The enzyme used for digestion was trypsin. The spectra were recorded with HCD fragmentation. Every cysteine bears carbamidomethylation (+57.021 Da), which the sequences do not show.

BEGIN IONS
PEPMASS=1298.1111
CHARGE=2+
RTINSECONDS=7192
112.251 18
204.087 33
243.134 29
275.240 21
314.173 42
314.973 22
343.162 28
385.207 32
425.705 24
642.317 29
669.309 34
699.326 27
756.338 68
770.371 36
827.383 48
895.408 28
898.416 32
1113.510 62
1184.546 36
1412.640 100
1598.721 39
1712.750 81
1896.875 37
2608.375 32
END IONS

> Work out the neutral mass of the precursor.
Computed: 2594.208 Da. Method: (m/z − 1.00728) × 2.

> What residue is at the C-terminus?
Lysine, symbol K.

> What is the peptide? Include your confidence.
LEAAAQDAINWLDASQAASTEEYK
Confidence: almost certain, 99%

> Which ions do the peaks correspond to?
243.134,b2
314.173,b3
343.162,int. EAAA
385.207,b4
669.309,y5
699.326,b7
756.338,y6
770.371,b8
827.383,y7
898.416,y8
1113.510,y10
1184.546,y11
1412.640,y13
1598.721,y14
1712.750,y15
1896.875,y17

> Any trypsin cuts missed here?
Count: 0.

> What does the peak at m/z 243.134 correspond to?
The ion observed at m/z 243.134 is b2. It represents the first 2 residues (LE), charge 1+.

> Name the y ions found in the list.
y5, y6, y7, y8, y10, y11, y13, y14, y15 and y17.

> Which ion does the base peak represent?
It is y13 at m/z 1412.640: the last 13 residues (LDASQAASTEEYK), charge 1+.